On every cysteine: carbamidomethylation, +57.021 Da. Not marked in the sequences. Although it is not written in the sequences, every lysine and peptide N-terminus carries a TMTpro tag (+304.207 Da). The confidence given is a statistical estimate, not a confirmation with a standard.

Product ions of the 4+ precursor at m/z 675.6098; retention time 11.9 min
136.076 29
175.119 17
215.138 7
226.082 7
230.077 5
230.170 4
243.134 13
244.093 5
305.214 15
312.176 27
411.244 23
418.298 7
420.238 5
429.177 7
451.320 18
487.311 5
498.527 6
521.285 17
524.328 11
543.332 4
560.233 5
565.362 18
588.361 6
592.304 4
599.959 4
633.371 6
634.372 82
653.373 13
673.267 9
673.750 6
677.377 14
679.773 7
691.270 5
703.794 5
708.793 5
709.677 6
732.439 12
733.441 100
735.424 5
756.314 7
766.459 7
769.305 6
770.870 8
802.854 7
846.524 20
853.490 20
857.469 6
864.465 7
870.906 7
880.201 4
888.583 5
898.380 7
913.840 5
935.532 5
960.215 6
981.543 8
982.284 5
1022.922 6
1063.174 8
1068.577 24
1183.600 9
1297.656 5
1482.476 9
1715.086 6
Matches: {"LTDVILEADQNDSQSLELVHR": 0.99}
Formula: C109[13C]7H192N30[15N]2O41
Explained intensity: 58%
Cleavages seen: 17 of 20
From protein: Inositol-tetrakisphosphate 1-kinase (ITPK1, Q13572)
Position in protein: 60-80
Neutral mass: 2698.410 Da
Residues the ladder does not order: T2-D3, E7-A8, D9-Q10
Interpreted peaks:
136.076 29 unassigned
175.119 17 y1
215.138 7 int. LE-CO
226.082 7 unassigned
230.077 5 int. ND
230.170 4 unassigned
243.134 13 int. LE
244.093 5 int. DQ
305.214 15 tag ion
312.176 27 y2
411.244 23 y3
418.298 7 b1
420.238 5 unassigned
429.177 7 unassigned
451.320 18 unassigned
487.311 5 unassigned
498.527 6 unassigned
521.285 17 unassigned
524.328 11 y4
543.332 4 unassigned
560.233 5 unassigned
565.362 18 unassigned
588.361 6 unassigned
592.304 4 y10^2
599.959 4 unassigned
633.371 6 unassigned
634.372 82 b3
653.373 13 y5
673.267 9 unassigned
673.750 6 unassigned
677.377 14 unassigned
679.773 7 unassigned
691.270 5 unassigned
703.794 5 unassigned
708.793 5 unassigned
709.677 6 unassigned
732.439 12 unassigned
733.441 100 b4
735.424 5 unassigned
756.314 7 unassigned
766.459 7 y6
769.305 6 unassigned
770.870 8 y13^2
802.854 7 unassigned
846.524 20 b5
853.490 20 y7
857.469 6 unassigned
864.465 7 unassigned
870.906 7 y15^2
880.201 4 unassigned
888.583 5 unassigned
898.380 7 unassigned
913.840 5 unassigned
935.532 5 unassigned
960.215 6 unassigned
981.543 8 y8
982.284 5 unassigned
1022.922 6 unassigned
1063.174 8 unassigned
1068.577 24 y9
1183.600 9 y10
1297.656 5 y11
1482.476 9 unassigned
1715.086 6 unassigned

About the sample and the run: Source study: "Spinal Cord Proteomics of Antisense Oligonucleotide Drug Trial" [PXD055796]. Sample from Homo sapiens. Sample details: run type: fraction series; material: spinal cord tissue; extract: high-pH reversed-phase peptide fraction; fraction: 58. Protease: trypsin. Fragmentation was carried out by HCD, with Orbitrap Astral as the instrument.